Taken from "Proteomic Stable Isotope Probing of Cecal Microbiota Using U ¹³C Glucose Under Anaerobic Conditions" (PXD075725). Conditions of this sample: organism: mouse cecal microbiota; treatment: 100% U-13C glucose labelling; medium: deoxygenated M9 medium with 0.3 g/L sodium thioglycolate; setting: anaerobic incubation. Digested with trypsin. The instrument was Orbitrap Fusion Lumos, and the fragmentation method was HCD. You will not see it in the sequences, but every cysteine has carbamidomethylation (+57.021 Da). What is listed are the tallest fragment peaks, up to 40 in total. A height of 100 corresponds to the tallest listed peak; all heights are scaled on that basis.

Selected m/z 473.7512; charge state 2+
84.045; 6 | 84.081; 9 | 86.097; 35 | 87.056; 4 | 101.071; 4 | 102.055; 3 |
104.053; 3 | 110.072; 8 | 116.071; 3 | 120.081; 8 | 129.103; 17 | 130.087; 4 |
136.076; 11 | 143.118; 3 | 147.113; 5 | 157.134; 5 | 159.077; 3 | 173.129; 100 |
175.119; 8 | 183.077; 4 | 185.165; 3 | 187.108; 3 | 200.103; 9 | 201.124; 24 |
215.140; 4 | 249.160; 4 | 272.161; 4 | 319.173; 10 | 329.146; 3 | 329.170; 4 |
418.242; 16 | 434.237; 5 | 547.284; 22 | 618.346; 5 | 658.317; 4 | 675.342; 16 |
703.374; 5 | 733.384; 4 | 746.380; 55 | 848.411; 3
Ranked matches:
- SIAQEVGSR (confidence 99%)
Formula: C38H67N13O15
Mass error: -0.1 ppm
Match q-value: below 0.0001
Residues the ladder does not order: S1-I2, G7-S8
Fragment matches:
| m/z | ion |
|---|---|
| 175.119 | y1 |
| 319.173 | y3 |
| 418.242 | y4 |
| 547.284 | y5 |
| 675.342 | y6 |
| 746.380 | y7 |
| 201.124 | b2 |
| 272.161 | b3 |
| 658.317 | y6-NH3 |
| 329.170 | y6-H2O 2+ |
| 173.129 | a2 |
| 200.103 | internal AQ |
| 329.146 | internal AQE |
| 84.045 | Imm-E-H2O |
| 86.097 | Imm-L/I |
| 101.071 | Imm-Q |
| 102.055 | Imm-E |